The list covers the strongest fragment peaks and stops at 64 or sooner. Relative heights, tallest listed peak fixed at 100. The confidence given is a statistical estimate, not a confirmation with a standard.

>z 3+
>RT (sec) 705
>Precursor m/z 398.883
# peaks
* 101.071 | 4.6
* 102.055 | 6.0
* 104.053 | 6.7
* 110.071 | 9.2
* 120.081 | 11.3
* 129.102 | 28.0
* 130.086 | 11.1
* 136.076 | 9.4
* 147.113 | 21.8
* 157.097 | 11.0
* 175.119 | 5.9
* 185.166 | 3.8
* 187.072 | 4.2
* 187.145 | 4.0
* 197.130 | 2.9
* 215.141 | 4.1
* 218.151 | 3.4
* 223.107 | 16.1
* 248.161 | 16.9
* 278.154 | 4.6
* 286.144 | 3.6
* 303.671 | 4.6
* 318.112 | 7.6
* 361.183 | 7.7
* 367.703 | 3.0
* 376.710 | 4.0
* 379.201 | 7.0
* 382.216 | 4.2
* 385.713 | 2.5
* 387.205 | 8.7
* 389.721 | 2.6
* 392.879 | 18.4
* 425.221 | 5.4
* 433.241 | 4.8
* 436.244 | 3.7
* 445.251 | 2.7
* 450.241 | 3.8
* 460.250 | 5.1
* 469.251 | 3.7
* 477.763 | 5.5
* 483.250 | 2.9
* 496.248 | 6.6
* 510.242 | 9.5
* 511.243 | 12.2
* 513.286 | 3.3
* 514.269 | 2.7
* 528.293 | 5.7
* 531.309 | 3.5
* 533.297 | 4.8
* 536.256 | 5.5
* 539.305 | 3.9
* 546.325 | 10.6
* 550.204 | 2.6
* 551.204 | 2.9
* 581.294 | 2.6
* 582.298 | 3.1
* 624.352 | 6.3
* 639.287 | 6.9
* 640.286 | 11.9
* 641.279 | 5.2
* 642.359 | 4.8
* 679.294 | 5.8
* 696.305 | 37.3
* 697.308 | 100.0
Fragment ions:
y1	147.11
y2	278.15
y3	425.22
y8^2	533.30
b4	514.27
b5	642.36
b6^2	385.71
y1-H2O	129.10
y1-NH3	130.09
y4-NH3	536.26
b4-H2O	496.25
b5-H2O	624.35
b6-H2O^2	376.71
b7-H2O^2	450.24
a1	102.06
a2	215.14
precursor-H2O^3	392.88
int. RDKQ	528.29
imm(Q)	101.07
imm(M)	104.05
imm(F)	120.08
What it could be:
#1 ELRDKQFMK (high, 99%)
Modifications: none
Theoretical neutral mass: 1193.6227 Da
Backbone bonds with an ion: 6 of 8
Protein: Large ribosomal subunit protein uL14 (rplN, F0RF02)
Location: 105-113
Species: Cellulophaga lytica
Stretches of unproven order: L2-D4
Further peaks fit a co-eluting peptide: VGEMMTK (2+, m/z 398.19): b2 157.10, y2 248.16, y3 379.20, y4 510.24, y5 639.29, y6 696.31

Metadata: Species in the dataset: Cellulophaga lytica and Pseudosulfitobacter pseudonitzschiae. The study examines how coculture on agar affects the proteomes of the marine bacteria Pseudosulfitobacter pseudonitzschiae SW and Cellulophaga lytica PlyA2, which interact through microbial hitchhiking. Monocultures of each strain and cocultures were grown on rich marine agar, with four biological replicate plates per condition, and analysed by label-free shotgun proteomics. Conditions of this sample: material: cells from agar colonies; medium: RMAR agar (1.2% agar). Proteins were digested with trypsin. Spectra were acquired by HCD fragmentation; the instrument was Orbitrap Exploris 480.